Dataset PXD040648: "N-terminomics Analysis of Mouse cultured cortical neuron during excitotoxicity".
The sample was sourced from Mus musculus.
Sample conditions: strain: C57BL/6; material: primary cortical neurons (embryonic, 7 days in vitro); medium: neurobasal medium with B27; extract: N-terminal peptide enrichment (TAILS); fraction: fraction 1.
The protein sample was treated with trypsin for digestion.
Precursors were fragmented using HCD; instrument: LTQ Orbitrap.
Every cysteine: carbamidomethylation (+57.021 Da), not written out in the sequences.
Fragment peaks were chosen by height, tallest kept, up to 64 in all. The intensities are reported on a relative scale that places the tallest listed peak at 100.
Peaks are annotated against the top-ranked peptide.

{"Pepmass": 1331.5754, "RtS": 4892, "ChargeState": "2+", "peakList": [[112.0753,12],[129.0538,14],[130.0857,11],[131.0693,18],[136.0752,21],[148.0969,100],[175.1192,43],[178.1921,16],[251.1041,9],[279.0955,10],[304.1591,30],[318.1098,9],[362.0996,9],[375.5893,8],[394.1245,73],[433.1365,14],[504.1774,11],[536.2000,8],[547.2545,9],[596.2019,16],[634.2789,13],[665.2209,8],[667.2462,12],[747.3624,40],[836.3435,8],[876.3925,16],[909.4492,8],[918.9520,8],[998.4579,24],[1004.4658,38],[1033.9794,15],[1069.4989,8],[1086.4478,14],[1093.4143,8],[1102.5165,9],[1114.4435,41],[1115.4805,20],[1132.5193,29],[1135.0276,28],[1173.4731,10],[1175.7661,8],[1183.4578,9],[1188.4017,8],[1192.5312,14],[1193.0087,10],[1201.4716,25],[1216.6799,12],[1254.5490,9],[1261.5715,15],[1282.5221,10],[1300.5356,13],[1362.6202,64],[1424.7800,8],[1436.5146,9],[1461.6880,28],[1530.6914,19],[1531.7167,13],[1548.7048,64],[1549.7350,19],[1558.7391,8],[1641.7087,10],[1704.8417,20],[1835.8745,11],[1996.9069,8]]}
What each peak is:
y_1+ 175.1192
y_2+ 304.1591
y_4+ 547.2545
y_5+ 634.2789
y_6+ 747.3624
y_9+ 1004.4658
y_10+ 1132.5193
y_11+ 1261.5715
y_12+ 1362.6202
y_13+ 1461.6880
y_14+ 1548.7048
y_15+ 1704.8417
y_16+ 1835.8745
y_17++ 998.4579
y_18++ 1033.9794
y_19++ 1069.4989
y_20++ 1135.0276
y_21++ 1192.5312
b_2+ 279.0955
b_3+ 394.1245
b_5+ 596.2019
b_6+ 667.2462
b_9+ 1114.4435
b_10+ 1201.4716
b_11+ 1300.5356
b_20++ 1115.4805
y_14-H2O+ 1530.6914
y_16-H2O++ 909.4492
b_10-H2O+ 1183.4578
b_11-H2O+ 1282.5221
a_2+ 251.1041
a_9+ 1086.4478
a_10+ 1173.4731
DMA internal 318.1098
DDM internal 362.0996
DDMA internal 433.1365
Y immonium 136.0752
Sequence: YDDMAACMK(me2)SVTEQGAELSNEER
Chance of being right: 0.90
Alternative assignments: none
Modifications: dimethylation on K9; Molecular formula: C107H172N30O43S3; Error: +0.2 ppm; Share of listed intensity explained: 69%; Backbone bonds with an ion: 19 of 22; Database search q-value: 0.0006